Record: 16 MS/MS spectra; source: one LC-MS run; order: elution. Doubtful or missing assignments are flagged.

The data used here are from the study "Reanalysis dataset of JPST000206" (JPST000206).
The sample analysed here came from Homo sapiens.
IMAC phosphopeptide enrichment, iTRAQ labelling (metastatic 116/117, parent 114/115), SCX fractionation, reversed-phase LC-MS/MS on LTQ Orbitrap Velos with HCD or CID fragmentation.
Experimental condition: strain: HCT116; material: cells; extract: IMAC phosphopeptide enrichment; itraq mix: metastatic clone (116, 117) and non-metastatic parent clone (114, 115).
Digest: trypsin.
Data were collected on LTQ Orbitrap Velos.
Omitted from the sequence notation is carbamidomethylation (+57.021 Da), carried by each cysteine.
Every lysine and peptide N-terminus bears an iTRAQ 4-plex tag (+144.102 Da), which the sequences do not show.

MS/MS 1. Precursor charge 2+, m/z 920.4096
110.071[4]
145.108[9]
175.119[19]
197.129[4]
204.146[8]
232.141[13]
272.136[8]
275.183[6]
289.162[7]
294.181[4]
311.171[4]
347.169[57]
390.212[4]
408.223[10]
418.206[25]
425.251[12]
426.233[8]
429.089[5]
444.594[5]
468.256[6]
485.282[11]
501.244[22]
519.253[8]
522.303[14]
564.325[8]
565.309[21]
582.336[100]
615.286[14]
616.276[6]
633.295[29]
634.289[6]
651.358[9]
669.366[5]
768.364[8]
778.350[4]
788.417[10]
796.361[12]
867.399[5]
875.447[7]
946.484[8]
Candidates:
  SDATNYASHS[Phospho]PPVNR (confidence 0.95)
Calculated monoisotopic mass: 1838.8070 Da | Intensity explained: 87% | Bond coverage: 11 of 14 | Protein's organism: Homo sapiens
Assigned peaks:
- 110.071: imm H
- 145.108: intact tag
- 175.119: y1
- 197.129: int PV
- 204.146: a1
- 232.141: b1
- 272.136: y2-NH3
- 289.162: y2
- 294.181: int PPV
- 311.171: int PVN
- 347.169: b2
- 390.212: a3
- 408.223: int PPVN
- 418.206: b3
- 468.256: y4-NH3
- 485.282: y4
- 501.244: b4-H2O
- 519.253: b4
- 565.309: y5-NH3
- 582.336: y5
- 615.286: b5-H2O
- 616.276: b5-NH3
- 633.295: b5
- 651.358: y6-H3PO4
- 768.364: a6
- 778.350: b6-H2O
- 788.417: y7-H3PO4
- 796.361: b6
- 867.399: b7
- 875.447: y8-H3PO4
- 946.484: y9-H3PO4

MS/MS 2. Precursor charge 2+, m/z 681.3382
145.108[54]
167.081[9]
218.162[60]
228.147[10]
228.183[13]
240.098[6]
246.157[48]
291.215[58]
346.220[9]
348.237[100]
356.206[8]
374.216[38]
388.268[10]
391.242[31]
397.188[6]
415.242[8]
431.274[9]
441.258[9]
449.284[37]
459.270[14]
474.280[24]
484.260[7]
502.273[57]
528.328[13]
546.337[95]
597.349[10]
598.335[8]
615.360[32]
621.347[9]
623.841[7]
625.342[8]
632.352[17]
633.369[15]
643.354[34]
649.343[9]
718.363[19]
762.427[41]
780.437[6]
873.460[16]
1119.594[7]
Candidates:
  TQQFS[Phospho]PTGK (confidence 0.99)
Calculated monoisotopic mass: 1360.6632 Da | Intensity explained: 77% | Bond coverage: 8 of 8 | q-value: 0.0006 | Protein's organism: Homo sapiens
Assigned peaks:
- 145.108: intact tag
- 218.162: a1
- 246.157: b1
- 291.215: y1
- 346.220: a2
- 348.237: y2
- 356.206: b2-H2O
- 374.216: b2
- 431.274: y3-H2O
- 449.284: y3
- 474.280: a3
- 484.260: b3-H2O
- 502.273: b3
- 528.328: y4-H2O
- 546.337: y4
- 615.360: y5-H3PO4
- 621.347: a4
- 632.352: prec-H3PO4^2
- 649.343: b4
- 718.363: b5-H3PO4
- 762.427: y6-H3PO4

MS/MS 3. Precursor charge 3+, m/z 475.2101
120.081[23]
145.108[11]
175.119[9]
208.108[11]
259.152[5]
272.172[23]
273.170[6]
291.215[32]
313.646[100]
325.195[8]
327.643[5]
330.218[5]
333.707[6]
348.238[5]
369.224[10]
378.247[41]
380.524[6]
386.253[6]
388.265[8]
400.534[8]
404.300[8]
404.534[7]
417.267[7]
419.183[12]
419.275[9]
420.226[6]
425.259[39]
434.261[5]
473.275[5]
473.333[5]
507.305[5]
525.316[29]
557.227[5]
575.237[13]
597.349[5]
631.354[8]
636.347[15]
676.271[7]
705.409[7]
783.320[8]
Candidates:
  NCSS[Phospho]PEFSK (confidence 0.85)
  NCS[Phospho]SPEFSK (confidence 0.15)
Calculated monoisotopic mass: 1422.6094 Da | Intensity explained: 35% | Bond coverage: 5 of 8 | Protein's organism: Homo sapiens
Assigned peaks (top candidate):
- 120.081: imm F
- 145.108: intact tag
- 259.152: b1
- 291.215: y1
- 378.247: y2
- 419.183: b2
- 507.305: y3-H2O
- 525.316: y3
- 575.237: b4-H3PO4
- 636.347: y4-H2O

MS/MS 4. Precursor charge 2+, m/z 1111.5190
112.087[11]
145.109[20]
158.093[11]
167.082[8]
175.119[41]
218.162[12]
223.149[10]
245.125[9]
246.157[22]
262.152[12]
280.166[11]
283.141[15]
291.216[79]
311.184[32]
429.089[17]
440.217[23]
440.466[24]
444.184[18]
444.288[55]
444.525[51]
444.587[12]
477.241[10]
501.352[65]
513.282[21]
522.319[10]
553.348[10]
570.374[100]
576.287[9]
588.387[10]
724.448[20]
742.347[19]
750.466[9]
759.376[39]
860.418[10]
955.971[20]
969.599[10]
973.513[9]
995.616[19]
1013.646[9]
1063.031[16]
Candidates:
  S[Phospho]PPREGSQGELTPANSQSR (confidence 0.80)
  SPPREGS[Phospho]QGELTPANSQSR (confidence 0.05)
Protein's organism: Homo sapiens
Assigned peaks (top candidate):
- 112.087: imm R-NH3
- 145.109: intact tag
- 158.093: y1-NH3
- 175.119: y1
- 245.125: y2-NH3
- 262.152: y2
- 283.141: int PAN
- 311.184: b2-H3PO4
- 477.241: y4
- 576.287: b10-H3PO4^2
- 742.347: y7-NH3
- 759.376: y7
- 860.418: y8
- 955.971: y18^2
- 973.513: y9

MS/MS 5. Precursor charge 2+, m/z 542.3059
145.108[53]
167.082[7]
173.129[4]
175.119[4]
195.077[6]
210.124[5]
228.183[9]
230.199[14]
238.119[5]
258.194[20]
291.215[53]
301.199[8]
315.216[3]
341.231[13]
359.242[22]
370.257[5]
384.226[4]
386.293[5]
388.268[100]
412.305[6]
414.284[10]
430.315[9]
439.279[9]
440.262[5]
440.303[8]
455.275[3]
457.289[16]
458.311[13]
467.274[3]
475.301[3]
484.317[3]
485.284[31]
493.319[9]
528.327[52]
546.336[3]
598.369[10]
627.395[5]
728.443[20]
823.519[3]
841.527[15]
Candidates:
  LTVAS[Phospho]PK (confidence 0.99)
Calculated monoisotopic mass: 1082.5980 Da | Intensity explained: 73% | Bond coverage: 5 of 6 | Protein's organism: Homo sapiens
Assigned peaks:
- 145.108: intact tag
- 230.199: a1
- 258.194: b1
- 291.215: y1
- 341.231: b2-H2O
- 359.242: b2
- 370.257: y2-H2O
- 388.268: y2
- 430.315: a3
- 440.303: b3-H2O
- 457.289: y3-H3PO4
- 458.311: b3
- 493.319: prec-H3PO4^2
- 528.327: y4-H3PO4
- 598.369: b5-H3PO4
- 627.395: y5-H3PO4
- 728.443: y6-H3PO4

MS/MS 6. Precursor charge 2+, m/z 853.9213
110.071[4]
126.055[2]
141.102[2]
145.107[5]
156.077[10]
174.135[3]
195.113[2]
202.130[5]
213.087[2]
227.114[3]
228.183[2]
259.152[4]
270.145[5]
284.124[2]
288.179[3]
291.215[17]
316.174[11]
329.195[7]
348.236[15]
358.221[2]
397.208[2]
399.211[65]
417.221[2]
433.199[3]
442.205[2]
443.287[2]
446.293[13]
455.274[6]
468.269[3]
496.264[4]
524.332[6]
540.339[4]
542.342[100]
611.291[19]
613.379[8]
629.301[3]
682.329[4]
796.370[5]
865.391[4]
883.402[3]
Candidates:
  GGGT[Phospho]PDANSLAPPGK (confidence 0.95)
Calculated monoisotopic mass: 1705.8280 Da | Intensity explained: 76% | Bond coverage: 7 of 14 | Protein's organism: Homo sapiens
Assigned peaks:
- 174.135: a1
- 195.113: int PP
- 202.130: b1
- 213.087: int PD
- 259.152: b2
- 284.124: int PDA
- 288.179: a3
- 291.215: y1
- 316.174: b3
- 348.236: y2
- 399.211: b4-H3PO4
- 496.264: b5-H3PO4
- 524.332: y4-H2O
- 542.342: y4
- 611.291: b6-H3PO4
- 613.379: y5
- 682.329: b7-H3PO4
- 796.370: b8-H3PO4
- 883.402: b9-H3PO4

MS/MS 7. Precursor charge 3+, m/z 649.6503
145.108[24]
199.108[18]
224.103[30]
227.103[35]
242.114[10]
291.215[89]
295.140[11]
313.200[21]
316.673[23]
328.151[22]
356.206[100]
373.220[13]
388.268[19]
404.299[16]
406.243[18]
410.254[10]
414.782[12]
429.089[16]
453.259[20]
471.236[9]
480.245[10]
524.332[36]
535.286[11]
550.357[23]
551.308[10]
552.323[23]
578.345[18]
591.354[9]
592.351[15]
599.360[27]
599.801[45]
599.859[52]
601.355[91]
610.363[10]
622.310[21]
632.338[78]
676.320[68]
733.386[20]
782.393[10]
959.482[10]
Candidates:
  VS[Phospho]PPAPGSAPETPEDK (confidence 0.99)
Calculated monoisotopic mass: 1945.9278 Da | Intensity explained: 43% | Bond coverage: 7 of 15 | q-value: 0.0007 | Protein's organism: Homo sapiens
Assigned peaks:
- 145.108: intact tag
- 224.103: int PGS-H2O
- 242.114: int PGS
- 291.215: y1
- 313.200: b2-H3PO4
- 316.673: y4^2
- 328.151: int PET
- 406.243: y2
- 410.254: b3-H3PO4
- 471.236: y7-H2O^2
- 480.245: y7^2
- 535.286: y3
- 578.345: b5-H3PO4
- 632.338: y4
- 676.320: b5
- 733.386: y5
- 959.482: y7

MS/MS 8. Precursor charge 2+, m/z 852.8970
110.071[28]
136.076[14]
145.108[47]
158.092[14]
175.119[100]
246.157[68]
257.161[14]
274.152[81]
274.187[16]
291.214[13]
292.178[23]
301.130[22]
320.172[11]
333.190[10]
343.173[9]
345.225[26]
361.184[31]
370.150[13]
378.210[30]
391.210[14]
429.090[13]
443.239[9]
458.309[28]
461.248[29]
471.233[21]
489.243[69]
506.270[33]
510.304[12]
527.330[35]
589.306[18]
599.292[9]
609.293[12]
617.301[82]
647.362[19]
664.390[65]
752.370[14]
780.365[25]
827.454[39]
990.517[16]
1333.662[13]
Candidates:
  ESQQYYHS[Phospho]LAVR (confidence 0.99)
Calculated monoisotopic mass: 1703.7790 Da | Intensity explained: 83% | Bond coverage: 9 of 11 | Protein's organism: Homo sapiens
Assigned peaks:
- 110.071: imm H
- 136.076: imm Y
- 145.108: intact tag
- 158.092: y1-NH3
- 175.119: y1
- 246.157: a1
- 257.161: y2-NH3
- 274.152: b1
- 274.187: y2
- 301.130: int YH
- 333.190: a2
- 343.173: b2-H2O
- 345.225: y3
- 361.184: b2
- 458.309: y4
- 461.248: a3
- 471.233: b3-H2O
- 489.243: b3
- 527.330: y5-H3PO4
- 589.306: a4
- 599.292: b4-H2O
- 617.301: b4
- 664.390: y6-H3PO4
- 752.370: a5
- 780.365: b5
- 827.454: y7-H3PO4
- 990.517: y8-H3PO4
- 1333.662: y11-H3PO4

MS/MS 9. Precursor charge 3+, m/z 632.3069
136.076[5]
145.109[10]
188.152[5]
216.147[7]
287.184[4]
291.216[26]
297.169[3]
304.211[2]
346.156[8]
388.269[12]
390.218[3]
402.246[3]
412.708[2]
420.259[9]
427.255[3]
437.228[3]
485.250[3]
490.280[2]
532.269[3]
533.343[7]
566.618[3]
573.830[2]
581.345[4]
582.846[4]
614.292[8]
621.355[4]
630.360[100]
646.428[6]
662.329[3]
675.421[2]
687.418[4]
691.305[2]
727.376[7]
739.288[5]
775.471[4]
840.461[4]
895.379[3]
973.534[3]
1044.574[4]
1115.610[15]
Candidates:
  YSPTSPTYS[Phospho]PTTPK (confidence 0.20)
  YSPTS[Phospho]PTYSPTTPK (confidence 0.20)
  YS[Phospho]PTSPTYSPTTPK (confidence 0.05)
Assigned peaks (top candidate):
- 136.076: imm Y
- 145.109: intact tag
- 291.216: y1
- 388.269: y2
- 662.329: b5-H2O
- 687.418: y5

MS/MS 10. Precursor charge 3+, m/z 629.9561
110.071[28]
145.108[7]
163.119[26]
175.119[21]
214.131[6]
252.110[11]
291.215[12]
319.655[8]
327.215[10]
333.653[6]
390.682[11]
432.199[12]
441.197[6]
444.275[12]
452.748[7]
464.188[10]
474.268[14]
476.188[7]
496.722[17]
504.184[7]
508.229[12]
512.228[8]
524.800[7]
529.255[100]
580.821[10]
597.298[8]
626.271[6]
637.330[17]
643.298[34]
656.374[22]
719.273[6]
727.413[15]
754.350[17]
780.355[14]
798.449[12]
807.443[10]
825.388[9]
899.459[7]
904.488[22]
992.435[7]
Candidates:
  S[Phospho]LTLDAAPDHNPPCR (confidence 0.98)
Calculated monoisotopic mass: 1886.8468 Da | Intensity explained: 67% | Bond coverage: 8 of 14 | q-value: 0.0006 | Protein's organism: Homo sapiens
Assigned peaks:
- 110.071: imm H
- 145.108: intact tag
- 175.119: y1
- 252.110: int HN
- 327.215: b2-H3PO4
- 390.682: y6^2
- 432.199: y3
- 464.188: int PDHN
- 496.722: y8^2
- 508.229: b3-H2O
- 512.228: y4-NH3
- 529.255: y4
- 597.298: prec-H3PO4^3
- 626.271: y5-NH3
- 643.298: y5
- 656.374: b5-H3PO4
- 727.413: b6-H3PO4
- 754.350: b5
- 780.355: y6
- 798.449: b7-H3PO4
- 825.388: b6
- 992.435: y8

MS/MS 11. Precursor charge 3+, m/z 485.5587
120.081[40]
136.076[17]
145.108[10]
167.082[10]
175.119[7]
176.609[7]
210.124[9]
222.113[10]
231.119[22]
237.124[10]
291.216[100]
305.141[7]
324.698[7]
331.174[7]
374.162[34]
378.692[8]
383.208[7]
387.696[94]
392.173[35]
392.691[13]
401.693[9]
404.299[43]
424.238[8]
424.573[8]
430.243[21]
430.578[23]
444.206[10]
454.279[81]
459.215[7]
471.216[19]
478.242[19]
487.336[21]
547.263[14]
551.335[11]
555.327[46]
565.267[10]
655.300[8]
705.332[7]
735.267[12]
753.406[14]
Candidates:
  CS[Phospho]PPSFTYK (confidence 0.65)
  CSPPS[Phospho]FTYK (confidence 0.35)
Protein's organism: Homo sapiens
Assigned peaks (top candidate):
- 120.081: imm F
- 136.076: imm Y
- 145.108: intact tag
- 291.216: y1
- 305.141: b1
- 374.162: b2-H3PO4
- 454.279: y2
- 471.216: b3-H3PO4
- 555.327: y3
- 655.300: b5-H3PO4
- 735.267: b5-H2O

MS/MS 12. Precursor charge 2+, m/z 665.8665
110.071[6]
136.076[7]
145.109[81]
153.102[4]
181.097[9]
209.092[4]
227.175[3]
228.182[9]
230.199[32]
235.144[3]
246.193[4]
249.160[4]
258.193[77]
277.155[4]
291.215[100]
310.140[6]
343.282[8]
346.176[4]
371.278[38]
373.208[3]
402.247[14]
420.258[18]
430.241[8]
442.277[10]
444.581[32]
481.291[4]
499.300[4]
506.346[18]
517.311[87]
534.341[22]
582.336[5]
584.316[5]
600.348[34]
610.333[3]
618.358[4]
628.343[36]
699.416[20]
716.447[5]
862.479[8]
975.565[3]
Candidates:
  LIYVT[Phospho]PEK (confidence 0.50)
  LLYVT[Phospho]PEK (confidence 0.50)
Assigned peaks (top candidate):
- 136.076: imm Y
- 145.109: intact tag
- 230.199: a1
- 249.160: int IY-CO
- 258.193: b1
- 277.155: int IY
- 291.215: y1
- 343.282: a2
- 371.278: b2
- 402.247: y2-H2O
- 420.258: y2
- 499.300: y3-H2O
- 506.346: a3
- 517.311: y3
- 534.341: b3
- 600.348: y4-H3PO4
- 699.416: y5-H3PO4
- 716.447: b5-H3PO4
- 862.479: y6-H3PO4
- 975.565: y7-H3PO4

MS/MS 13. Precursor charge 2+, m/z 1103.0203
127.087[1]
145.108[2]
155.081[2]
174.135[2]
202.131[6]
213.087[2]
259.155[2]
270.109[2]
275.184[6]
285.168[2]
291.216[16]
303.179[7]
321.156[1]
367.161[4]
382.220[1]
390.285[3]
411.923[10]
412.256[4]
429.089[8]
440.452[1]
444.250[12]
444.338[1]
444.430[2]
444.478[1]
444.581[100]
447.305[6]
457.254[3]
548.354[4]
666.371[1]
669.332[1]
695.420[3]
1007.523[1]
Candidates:
  GTPGPDSSGSLGS[Phospho]GEFTGVK (confidence 0.50)
  GTPGPDS[Phospho]SGSLGSGEFTGVK (confidence 0.20)
  GTPGPDSS[Phospho]GSLGSGEFTGVK (confidence 0.15)
  GTPGPDSSGS[Phospho]LGSGEFTGVK (confidence 0.15)
Protein's organism: Homo sapiens
Assigned peaks (top candidate):
- 145.108: intact tag
- 174.135: a1
- 202.131: b1
- 270.109: int GPD
- 275.184: a2
- 285.168: b2-H2O
- 291.216: y1
- 303.179: b2
- 367.161: int PGPD
- 382.220: b3-H2O
- 390.285: y2
- 447.305: y3
- 457.254: b4
- 548.354: y4
- 669.332: b6
- 695.420: y5
- 1007.523: y9-H3PO4

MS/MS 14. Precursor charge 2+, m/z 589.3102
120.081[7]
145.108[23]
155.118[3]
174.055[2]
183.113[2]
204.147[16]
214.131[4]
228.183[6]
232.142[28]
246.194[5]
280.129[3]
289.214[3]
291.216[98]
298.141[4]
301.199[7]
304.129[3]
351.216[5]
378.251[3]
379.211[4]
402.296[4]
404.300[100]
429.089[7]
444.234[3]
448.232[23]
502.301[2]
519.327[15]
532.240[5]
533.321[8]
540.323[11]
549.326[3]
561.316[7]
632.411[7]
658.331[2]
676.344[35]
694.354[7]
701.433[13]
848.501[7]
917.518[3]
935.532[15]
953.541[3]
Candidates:
  SFS[Phospho]LDIK (confidence 0.99)
Calculated monoisotopic mass: 1176.6035 Da | Intensity explained: 75% | Bond coverage: 6 of 6 | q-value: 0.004
Assigned peaks:
- 120.081: imm F
- 204.147: a1
- 232.142: b1
- 291.216: y1
- 351.216: a2
- 379.211: b2
- 404.300: y2
- 448.232: b3-H3PO4
- 502.301: y3-NH3
- 519.327: y3
- 540.323: prec-H3PO4^2
- 561.316: b4-H3PO4
- 632.411: y4
- 676.344: b5-H3PO4
- 701.433: y5-H3PO4
- 848.501: y6-H3PO4

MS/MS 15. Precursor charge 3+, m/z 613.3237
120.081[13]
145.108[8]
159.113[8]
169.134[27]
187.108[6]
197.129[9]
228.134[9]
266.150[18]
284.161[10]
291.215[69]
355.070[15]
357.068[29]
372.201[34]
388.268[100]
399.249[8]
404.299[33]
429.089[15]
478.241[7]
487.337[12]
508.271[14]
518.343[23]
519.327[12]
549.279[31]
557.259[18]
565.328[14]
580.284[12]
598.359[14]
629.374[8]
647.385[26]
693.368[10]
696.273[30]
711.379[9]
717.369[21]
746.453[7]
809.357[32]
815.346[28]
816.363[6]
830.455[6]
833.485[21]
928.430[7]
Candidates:
  ASS[Phospho]PELPVSVENIK (confidence 0.85)
  AS[Phospho]SPELPVSVENIK (confidence 0.15)
Calculated monoisotopic mass: 1836.9478 Da | Intensity explained: 42% | Bond coverage: 8 of 13 | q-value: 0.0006 | Protein's organism: Homo sapiens
Assigned peaks (top candidate):
- 145.108: intact tag
- 266.150: int PVS-H2O
- 284.161: int PVS
- 291.215: y1
- 372.201: b3-H3PO4
- 404.299: y2
- 518.343: y3
- 629.374: y4-H2O
- 647.385: y4
- 696.273: b5
- 711.379: b6-H3PO4
- 746.453: y5
- 809.357: b6
- 833.485: y6

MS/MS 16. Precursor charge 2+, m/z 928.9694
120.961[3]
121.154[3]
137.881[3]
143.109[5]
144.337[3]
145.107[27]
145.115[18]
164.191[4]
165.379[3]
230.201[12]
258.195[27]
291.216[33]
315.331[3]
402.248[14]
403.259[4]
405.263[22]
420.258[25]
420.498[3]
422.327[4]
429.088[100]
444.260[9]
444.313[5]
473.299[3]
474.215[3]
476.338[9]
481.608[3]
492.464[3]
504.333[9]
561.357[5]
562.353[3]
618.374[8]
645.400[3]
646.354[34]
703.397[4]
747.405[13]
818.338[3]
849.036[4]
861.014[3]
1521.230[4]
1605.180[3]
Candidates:
  IFVGGLS[Phospho]PDTPEEK (confidence 0.98)
Calculated monoisotopic mass: 1855.9212 Da | Intensity explained: 48% | Bond coverage: 9 of 13 | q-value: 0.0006 | Protein's organism: Homo sapiens
Assigned peaks:
- 230.201: a1
- 258.195: b1
- 291.216: y1
- 402.248: y2-H2O
- 405.263: b2
- 420.258: y2
- 476.338: a3
- 504.333: b3
- 561.357: b4
- 618.374: b5
- 646.354: y4
- 747.405: y5